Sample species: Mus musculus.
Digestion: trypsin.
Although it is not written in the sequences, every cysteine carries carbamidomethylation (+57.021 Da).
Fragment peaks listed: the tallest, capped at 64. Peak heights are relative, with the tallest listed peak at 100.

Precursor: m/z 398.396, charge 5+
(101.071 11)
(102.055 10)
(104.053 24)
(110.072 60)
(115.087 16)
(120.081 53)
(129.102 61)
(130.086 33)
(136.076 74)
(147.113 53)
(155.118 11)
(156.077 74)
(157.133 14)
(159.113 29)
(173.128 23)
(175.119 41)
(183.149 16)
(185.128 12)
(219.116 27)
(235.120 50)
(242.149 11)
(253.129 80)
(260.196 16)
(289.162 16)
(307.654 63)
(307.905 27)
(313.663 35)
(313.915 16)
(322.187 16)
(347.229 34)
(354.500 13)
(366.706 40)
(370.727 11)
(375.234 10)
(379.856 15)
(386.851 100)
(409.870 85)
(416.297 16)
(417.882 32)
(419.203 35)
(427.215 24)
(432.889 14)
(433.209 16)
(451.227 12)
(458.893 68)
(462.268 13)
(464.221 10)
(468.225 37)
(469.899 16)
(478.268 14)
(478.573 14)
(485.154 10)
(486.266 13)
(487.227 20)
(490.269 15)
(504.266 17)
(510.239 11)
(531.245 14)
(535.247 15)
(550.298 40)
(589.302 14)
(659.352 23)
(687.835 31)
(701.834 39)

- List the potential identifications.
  {"SRHEEHERPPFVAYPH": "99%"}

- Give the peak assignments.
  Imm-E (102.06), Imm-H (110.07), Imm-F (120.08), Imm-Y (136.08), y1+ (156.08), y2-H2O+ (235.12), y2+ (253.13), b8+++ (354.50), b9+++ (386.85), b10+++ (419.20), b11+++ (468.23), y4+ (487.23), b4+ (510.24), b8++ (531.25), b11++ (701.83)

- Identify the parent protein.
  Cytochrome c oxidase subunit 6A1, mitochondrial (Cox6a1, P43024), residues 63 to 78.

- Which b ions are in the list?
  b4, b8, b9, b10 and b11.

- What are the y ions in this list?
  y1, y2 and y4.